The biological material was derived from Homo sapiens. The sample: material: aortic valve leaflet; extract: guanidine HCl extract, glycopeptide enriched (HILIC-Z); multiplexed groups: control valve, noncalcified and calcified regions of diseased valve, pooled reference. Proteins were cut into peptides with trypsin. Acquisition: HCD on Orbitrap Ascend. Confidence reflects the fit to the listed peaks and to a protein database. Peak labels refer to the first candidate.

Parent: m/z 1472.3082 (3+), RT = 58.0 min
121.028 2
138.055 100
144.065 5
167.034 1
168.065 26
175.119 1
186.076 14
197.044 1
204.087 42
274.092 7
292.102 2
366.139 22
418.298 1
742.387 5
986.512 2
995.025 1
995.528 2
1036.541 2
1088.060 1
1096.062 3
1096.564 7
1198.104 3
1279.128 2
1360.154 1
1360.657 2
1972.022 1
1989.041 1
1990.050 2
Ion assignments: no ion series assigned
Best candidate: no reliable match
Neutral mass: 4413.903 Da